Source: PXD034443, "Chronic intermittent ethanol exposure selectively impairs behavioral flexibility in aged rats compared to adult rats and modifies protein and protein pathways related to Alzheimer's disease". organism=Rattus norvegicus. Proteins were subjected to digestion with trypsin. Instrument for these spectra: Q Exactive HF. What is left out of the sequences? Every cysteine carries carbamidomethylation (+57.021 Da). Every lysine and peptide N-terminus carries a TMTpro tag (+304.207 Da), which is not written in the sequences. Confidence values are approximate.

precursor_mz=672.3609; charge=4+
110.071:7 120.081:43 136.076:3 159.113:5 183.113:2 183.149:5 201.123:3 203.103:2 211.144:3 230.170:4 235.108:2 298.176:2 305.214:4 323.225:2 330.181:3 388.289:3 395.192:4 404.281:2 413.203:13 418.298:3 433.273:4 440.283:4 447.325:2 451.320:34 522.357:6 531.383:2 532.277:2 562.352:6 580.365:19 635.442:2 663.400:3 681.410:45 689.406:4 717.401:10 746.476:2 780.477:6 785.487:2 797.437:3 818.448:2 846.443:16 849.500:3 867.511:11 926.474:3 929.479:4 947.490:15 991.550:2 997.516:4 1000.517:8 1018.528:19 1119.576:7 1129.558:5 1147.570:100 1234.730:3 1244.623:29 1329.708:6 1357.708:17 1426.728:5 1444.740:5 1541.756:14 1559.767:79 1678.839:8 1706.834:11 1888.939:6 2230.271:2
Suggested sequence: QFHETAEPISDFLSVTEK
Chance of being right: 0.99
Modifications: only the fixed ones
Calculated monoisotopic mass: 2685.4147 Da
Precursor mass error: -0.1 ppm
Backbone bonds with an ion: 16 of 17
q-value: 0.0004
From protein: Microtubule-actin cross-linking factor 1 (Macf1, D3ZHV2)
Peak assignments: {"110.071": "imm H", "120.081": "imm F", "183.113": "int IS-H2O", "183.149": "int PI-CO", "201.123": "int IS", "211.144": "int PI", "298.176": "int PIS", "305.214": "tag ion", "413.203": "int PISD", "433.273": "b(1)", "451.320": "y(1)", "562.352": "y(2)-H2O", "580.365": "y(2)", "663.400": "y(3)-H2O", "681.410": "y(3)", "689.406": "a(3)", "717.401": "b(3)", "780.477": "y(4)", "818.448": "a(4)", "846.443": "b(4)", "849.500": "y(5)-H2O", "867.511": "y(5)", "929.479": "b(5)-H2O", "947.490": "b(5)", "1000.517": "b(6)-H2O", "1018.528": "b(6)", "1119.576": "a(7)", "1129.558": "b(7)-H2O", "1147.570": "b(7)", "1244.623": "b(8)", "1329.708": "a(9)", "1357.708": "b(9)", "1426.728": "b(10)-H2O", "1444.740": "b(10)", "1541.756": "b(11)-H2O", "1559.767": "b(11)", "1678.839": "a(12)", "1706.834": "b(12)", "1888.939": "b(14)-H2O"}